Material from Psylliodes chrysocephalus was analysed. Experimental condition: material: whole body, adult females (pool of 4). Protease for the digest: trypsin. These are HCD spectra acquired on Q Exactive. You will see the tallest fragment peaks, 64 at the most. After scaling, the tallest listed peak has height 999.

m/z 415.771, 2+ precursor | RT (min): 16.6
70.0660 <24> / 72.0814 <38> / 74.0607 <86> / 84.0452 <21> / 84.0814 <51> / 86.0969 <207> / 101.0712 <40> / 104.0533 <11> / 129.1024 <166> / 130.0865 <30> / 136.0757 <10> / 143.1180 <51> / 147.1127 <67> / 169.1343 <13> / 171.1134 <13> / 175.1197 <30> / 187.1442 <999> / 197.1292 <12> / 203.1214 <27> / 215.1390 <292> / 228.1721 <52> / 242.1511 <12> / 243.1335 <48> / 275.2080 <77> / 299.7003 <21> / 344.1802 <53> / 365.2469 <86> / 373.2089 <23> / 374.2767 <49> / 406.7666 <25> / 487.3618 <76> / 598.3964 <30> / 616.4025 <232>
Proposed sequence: TLEIVKK (weak, 50%); else TLELVKK (weak, 50%)
The I/L forms fit the peaks equally well.
Measured neutral mass: 829.527 Da
Fragment assignments, taking the likeliest candidate: 72.0814 [Imm-V], 74.0607 [a1], 84.0452 [Imm-E-H2O], 84.0814 [Imm-K-NH3], 86.0969 [Imm-L/I], 129.1024 [y1-H2O], 130.0865 [y1-NH3], 147.1127 [y1], 187.1442 [a2], 197.1292 [b2-H2O], 215.1390 [b2], 228.1721 [VK internal], 243.1335 [LE internal], 275.2080 [y2], 299.7003 [y5-H2O++], 344.1802 [b3], 365.2469 [y6++], 374.2767 [y3], 406.7666 [p-H2O++], 487.3618 [y4], 598.3964 [y5-H2O], 616.4025 [y5]